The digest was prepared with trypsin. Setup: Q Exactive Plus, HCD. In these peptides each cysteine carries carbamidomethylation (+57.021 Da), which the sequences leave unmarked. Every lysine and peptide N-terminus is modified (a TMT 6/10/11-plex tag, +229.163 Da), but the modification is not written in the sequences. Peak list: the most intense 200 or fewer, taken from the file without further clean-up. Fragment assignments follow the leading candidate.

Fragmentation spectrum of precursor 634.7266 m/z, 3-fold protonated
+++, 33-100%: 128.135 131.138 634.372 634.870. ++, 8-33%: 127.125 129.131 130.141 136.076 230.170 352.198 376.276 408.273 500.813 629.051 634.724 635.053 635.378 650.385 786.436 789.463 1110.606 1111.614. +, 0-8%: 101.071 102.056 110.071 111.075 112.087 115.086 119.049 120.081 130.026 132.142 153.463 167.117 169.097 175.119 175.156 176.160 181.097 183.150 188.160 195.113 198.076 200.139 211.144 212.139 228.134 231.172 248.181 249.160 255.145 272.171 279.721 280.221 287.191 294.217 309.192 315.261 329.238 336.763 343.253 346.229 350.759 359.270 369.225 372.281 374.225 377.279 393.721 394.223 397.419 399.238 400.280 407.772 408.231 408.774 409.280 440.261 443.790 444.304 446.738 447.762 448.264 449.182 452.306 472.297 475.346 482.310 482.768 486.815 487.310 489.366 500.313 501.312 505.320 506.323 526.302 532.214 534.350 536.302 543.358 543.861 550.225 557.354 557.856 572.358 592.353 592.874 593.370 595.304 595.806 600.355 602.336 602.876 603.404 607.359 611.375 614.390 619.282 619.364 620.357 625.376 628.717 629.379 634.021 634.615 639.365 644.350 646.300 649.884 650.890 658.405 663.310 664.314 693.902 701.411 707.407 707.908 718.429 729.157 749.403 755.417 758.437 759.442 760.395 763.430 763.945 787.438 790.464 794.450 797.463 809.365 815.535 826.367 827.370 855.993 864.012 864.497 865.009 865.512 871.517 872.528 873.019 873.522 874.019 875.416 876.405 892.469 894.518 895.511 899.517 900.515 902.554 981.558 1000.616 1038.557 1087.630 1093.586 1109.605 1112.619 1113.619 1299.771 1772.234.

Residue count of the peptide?
It has 11 residues.

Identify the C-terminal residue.
That is lysine (K).

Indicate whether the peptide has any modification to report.
No modifications to list.

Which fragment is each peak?
y1+ 376.276, y3+ 603.404, y4+ 718.429, y5+ 789.463, y6+ 902.554, y8+ 1087.630, b1++ 294.217, b2++ 350.759, b3+ 815.535, b3++ 408.273, b4++ 443.790, b5+ 1000.616, b5++ 500.813, b6++ 557.354, b7++ 592.874, b8+ 1299.771, b8++ 650.385, b9++ 707.407, b10++ 763.945, p-H2O+++ 628.717, p-NH3+++ 629.051, p+++ 634.724, whole tag 230.170, reporter ion 127.125, reporter ion 128.135, reporter ion 129.131, reporter ion 130.141, reporter ion 131.138, reporter ion iso1 132.142, whole tag iso1 231.172, y1+ iso1 377.279, b3++ iso1 408.774, b3++ iso2 409.280, b5++ iso1 501.312, b6++ iso1 557.856, p+++ iso1 635.053, b8++ iso1 650.890, b9++ iso1 707.908, y5+ iso1 790.464

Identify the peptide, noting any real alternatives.
- KLDANIADNIK - 99%

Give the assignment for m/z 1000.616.
m/z 1000.616 represents b5+, namely the first 5 residues (KLDAN), charge 1+.

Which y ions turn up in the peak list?
y1, y3, y4, y5, y6 and y8.

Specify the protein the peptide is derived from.
Opioid growth factor receptor (OGFR, A0A8V0ZQ32), residues 527 to 537.